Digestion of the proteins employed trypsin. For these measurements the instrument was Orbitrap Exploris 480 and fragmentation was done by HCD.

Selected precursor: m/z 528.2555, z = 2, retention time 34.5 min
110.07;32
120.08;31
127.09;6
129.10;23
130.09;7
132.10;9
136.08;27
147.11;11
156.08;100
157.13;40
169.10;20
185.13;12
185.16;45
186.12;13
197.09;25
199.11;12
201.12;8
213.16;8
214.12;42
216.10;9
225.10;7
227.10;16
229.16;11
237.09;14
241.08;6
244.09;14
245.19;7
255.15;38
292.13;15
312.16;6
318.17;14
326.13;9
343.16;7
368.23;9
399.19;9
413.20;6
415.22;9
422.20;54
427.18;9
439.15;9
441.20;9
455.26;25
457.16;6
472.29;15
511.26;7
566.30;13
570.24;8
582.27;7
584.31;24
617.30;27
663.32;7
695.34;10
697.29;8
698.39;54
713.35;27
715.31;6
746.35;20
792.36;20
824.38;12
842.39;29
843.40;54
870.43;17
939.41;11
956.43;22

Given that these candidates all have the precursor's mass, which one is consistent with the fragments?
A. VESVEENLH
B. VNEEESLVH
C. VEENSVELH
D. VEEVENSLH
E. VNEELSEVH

Candidate B: VNEEESLVH.

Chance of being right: 0.99
Assigned peaks: y1+ at 156.08; y2+ at 255.15; y3+ at 368.23; y4+ at 455.26; y5+ at 584.31; y6+ at 713.35; y7+ at 842.39; y8+ at 956.43; b2+ at 214.12; b3+ at 343.16; y5-H2O+ at 566.30; y6-H2O+ at 695.34; y7-H2O+ at 824.38; y8-NH3+ at 939.41; b2-NH3+ at 197.09; b3-NH3+ at 326.13; a2+ at 186.12; imm. H at 110.07